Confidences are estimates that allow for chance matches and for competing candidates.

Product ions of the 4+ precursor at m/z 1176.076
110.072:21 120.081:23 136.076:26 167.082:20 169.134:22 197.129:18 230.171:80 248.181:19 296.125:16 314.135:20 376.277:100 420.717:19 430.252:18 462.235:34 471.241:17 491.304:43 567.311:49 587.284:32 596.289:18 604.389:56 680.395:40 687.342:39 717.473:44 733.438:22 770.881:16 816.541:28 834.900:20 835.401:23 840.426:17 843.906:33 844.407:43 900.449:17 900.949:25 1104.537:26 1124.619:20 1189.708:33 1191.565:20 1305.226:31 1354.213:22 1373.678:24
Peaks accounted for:
y1 +K[TMT6plex] 376.277
y2 +D 491.304
y3 +I 604.389
y4 +I 717.473
y5 +V 816.541
y8 +PFE 1189.708
b2 +[TMT6plex]-AE 430.252
b3 +H 567.311
b4 +I 680.395
b5 +C[Carbamidomethyl] 840.426
b5^2+ 420.717
b6^2+ +T 471.241
b7 +Y 1104.537
b8 +S 1191.565
b8^2+ 596.289
b6-H2O^2+ 462.235
b8-H2O^2+ 587.284
b10-H3PO4 1373.678
b10-H3PO4^2+ 687.342
b13-H3PO4^2+ 843.906
b14-H3PO4^2+ 900.449
int(PV-CO) 169.134
int(PV) 197.129
int(PSE-H2O) 296.125
int(PSE) 314.135
Imm-H 110.072
Imm-F 120.081
Imm-Y 136.076
whole tag 230.171
b13-H3PO4^2+ isotope 844.407
b14-H3PO4^2+ isotope 900.949
Ranked matches:
* [TMT6plex]-AEHIC[Carbamidomethyl]TYSLS[Phospho]PSELPVASVEK[TMT6plex]DS[Phospho]PES[Phospho]PFEVIIDK[TMT6plex] (0.60)
* [TMT6plex]-AEHIC[Carbamidomethyl]TYSLS[Phospho]PSELPVAS[Phospho]VEK[TMT6plex]DSPES[Phospho]PFEVIIDK[TMT6plex] (0.15)
* [TMT6plex]-AEHIC[Carbamidomethyl]TYSLS[Phospho]PSELPVAS[Phospho]VEK[TMT6plex]DS[Phospho]PESPFEVIIDK[TMT6plex] (0.10)
These differ only in where the modification sits.
Source protein: Reticulon-3 (Rtn3, Q9ES97)
Position in protein: 208-241
Species: Mus musculus
Measured neutral mass: 4700.275 Da

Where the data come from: The origin of the sample is Mus musculus. The sample: method: TMT labelled, phosphopeptide enrichment, LC-MS/MS. Digestion: trypsin. Note that fragmentation was by HCD.